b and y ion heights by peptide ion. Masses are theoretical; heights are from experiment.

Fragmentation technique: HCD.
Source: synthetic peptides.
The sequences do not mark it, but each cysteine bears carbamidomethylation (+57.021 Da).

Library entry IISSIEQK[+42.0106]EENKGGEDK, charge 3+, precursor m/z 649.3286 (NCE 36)
147.113	42	y1
227.175	84	b2
262.140	62	y2
314.207	9	b3
391.182	7	y3
401.239	4	b4
448.204	23	y4
505.225	93	y5
588.281	26	y10++
633.320	42	y6
652.310	22	y11++
716.831	46	y12++
747.363	62	y7
773.373	27	y13++
816.889	18	y14++
860.405	85	y15++
876.406	56	y8
916.947	10	y16++
1005.448	100	y9
1175.554	82	y10
1303.612	25	y11
1432.655	32	y12

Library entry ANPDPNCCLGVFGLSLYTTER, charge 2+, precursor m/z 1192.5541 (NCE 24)
175.119	4	y1
186.087	7	b2
304.162	3	y2
398.167	4	b4
405.209	4	y3
506.257	9	y4
669.320	9	y5
769.293	4	b7
782.404	5	y6
869.436	16	y7
929.324	1	b8
982.520	3	y8
993.974	50	y17++
1039.542	18	y9
1042.408	7	b9
1099.430	3	b10
1100.014	100	y19++
1157.036	3	y20++
1186.610	24	y10
1198.498	8	b11
1285.679	3	y11
1342.700	15	y12
1345.566	4	b12
1455.784	4	y13
1515.672	4	b14
1615.815	4	y14
1775.845	3	y15
1986.941	5	y17

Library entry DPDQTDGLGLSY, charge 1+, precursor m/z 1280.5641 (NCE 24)
213.087	1	b2
328.114	2	b3
439.219	2	y4
456.173	10	b4
552.303	2	y5
557.220	29	b5
609.324	7	y6
672.247	31	b6
724.351	9	y7
729.269	19	b7
825.399	11	y8
842.353	100	b8
899.374	40	b9
953.457	5	y9
1012.458	79	b10
1068.484	2	y10
1099.490	31	b11
1165.537	2	y11

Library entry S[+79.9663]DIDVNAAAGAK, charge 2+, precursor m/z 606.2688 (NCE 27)
147.113	5	y1
218.150	2	y2
275.171	8	y3
283.033	4	b2
346.208	8	y4
396.117	13	b3
417.246	9	y5
465.256	7	y10++
488.283	12	y6
511.144	5	b4
602.326	56	y7
701.394	37	y8
795.292	1	b7
816.421	100	y9
929.505	8	y10
1044.532	3	y11

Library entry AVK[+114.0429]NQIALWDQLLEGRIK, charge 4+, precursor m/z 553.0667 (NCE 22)
171.113	2	b2
328.180	6	b5++
384.722	8	b6++
419.903	1	y10+++
420.240	5	b7++
457.598	3	y11+++
476.782	1	b8++
481.277	2	y12+++
536.311	4	y9++
602.362	1	y5
629.351	25	y10++
655.352	20	b5
680.385	9	y16+++
685.893	34	y11++
713.408	1	y17+++
715.446	1	y6
721.412	100	y12++
768.436	2	b6
777.954	8	y13++
839.473	3	b7

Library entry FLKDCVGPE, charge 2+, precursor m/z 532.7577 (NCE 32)
148.060	2	y1
245.113	100	y2
261.160	8	b2
302.135	38	y3
332.660	1	b5++
401.203	2	y4
504.282	6	b4
664.312	8	b5
763.381	12	b6
804.356	47	y7
820.402	25	b7
917.455	11	b8

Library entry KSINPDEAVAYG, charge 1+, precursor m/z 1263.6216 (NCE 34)
329.218	33	b3
443.261	41	b4
655.341	57	b6
784.384	34	b7
821.368	15	y8
855.421	100	b8
954.489	66	b9
1025.526	54	b10